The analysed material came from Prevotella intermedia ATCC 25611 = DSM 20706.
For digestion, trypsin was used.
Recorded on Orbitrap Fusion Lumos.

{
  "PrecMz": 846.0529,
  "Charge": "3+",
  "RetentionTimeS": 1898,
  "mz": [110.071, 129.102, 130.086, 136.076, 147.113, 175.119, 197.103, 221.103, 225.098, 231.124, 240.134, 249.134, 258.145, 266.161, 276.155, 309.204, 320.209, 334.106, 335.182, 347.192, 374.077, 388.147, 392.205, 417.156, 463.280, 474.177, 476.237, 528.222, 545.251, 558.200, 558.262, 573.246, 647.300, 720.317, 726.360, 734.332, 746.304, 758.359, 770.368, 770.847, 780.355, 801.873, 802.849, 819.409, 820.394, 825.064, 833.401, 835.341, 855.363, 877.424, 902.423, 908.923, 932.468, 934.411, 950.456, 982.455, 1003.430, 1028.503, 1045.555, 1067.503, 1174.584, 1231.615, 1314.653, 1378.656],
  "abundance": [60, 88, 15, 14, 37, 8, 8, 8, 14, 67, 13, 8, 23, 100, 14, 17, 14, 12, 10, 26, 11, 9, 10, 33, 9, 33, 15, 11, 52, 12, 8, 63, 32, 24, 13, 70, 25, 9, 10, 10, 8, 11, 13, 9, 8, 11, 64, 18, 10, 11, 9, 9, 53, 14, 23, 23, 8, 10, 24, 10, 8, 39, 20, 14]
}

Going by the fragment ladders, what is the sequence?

Neutral mass 2535.137 Da (precursor m/z 846.0529, 3+).

y fragments, read from the C-terminus, starting with one water and one proton (19.018):
y1 147.113: +128.095 = K
y2 276.155: +129.042 = E
y3 347.192: +71.037 = A
y4 476.237: +129.045 = E
y6 647.300: +171.063 = a gap (could be G + N, in either order)
y7 734.332: +87.032 = S
y8 833.401: +99.069 = V
y9 932.468: +99.067 = V
y10 1045.555: +113.087 = L/I
y 1231.615: +186.060 = a gap (could be W, or A + D, or E + G, in either order)
y 1378.656: +147.041 = M(+15.99)
Between the last y ion and the whole peptide (MH+): 1157.49 = a gap, left open

Beginning at a proton (1.007), read the b ions from the N-terminus:
b2 266.161: +265.154 = a gap (could be H + K, in either order)
b3 417.156: +150.995 = C(+47.98)
b4 474.177: +57.021 = G
b5 573.246: +99.069 = V
b6 720.317: +147.071 = F
b7 835.341: +115.024 = D
b8 934.411: +99.070 = V

Given the precursor mass, the b ion at 934.411 and the y ion at 1378.656 break bonds that are 224.08 apart: a gap (could be H + S, in either order)

Result: [265.154]C(+47.98)GVFDV[224.08]M(+15.99)[186.060]LVVS[171.063]EAEK, incomplete where a mass is shown. Read L as L or I.

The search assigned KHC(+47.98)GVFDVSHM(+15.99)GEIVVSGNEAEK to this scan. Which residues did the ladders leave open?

265.154 Da is KH, whose residues add up to 265.154.
224.08 Da is SH, whose residues add up to 224.091.
186.060 Da is GE, whose residues add up to 186.064.
171.063 Da is GN, whose residues add up to 171.064.
The peptide's calculated mass is 2535.137 Da.

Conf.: probable, 90%
Ion assignments: 266.161 b2 | 129.102 y1-H2O | 734.332 y7 | 833.401 y8 | 573.246 b5 | 110.071 imm. H | 932.468 y9 | 545.251 a5 | 1231.615 y12 | 147.113 y1 | 417.156 b3 | 474.177 b4 | 647.300 y6 | 347.192 y3 | 746.304 b13++ | 1045.555 y10 | 720.317 b6 | 982.455 y18++ | 950.456 y18-CH4SO++ | 258.145 y2-H2O | 1314.653 y13-CH4SO | 835.341 b7 | 130.086 y1-NH3 | 476.237 y4 | 225.098 int. SH | 276.155 y2 | 934.411 b8 | 1378.656 y13 | 726.360 y14-CH4SO++ | 802.849 b14++ | 334.106 int. M(+15.99)GE | 801.873 y15++ | 388.147 int. SGNE | 908.923 y17++ | 758.359 y14++ | 1003.430 b9-H2O | 249.134 b2-NH3 | 197.103 int. SH-CO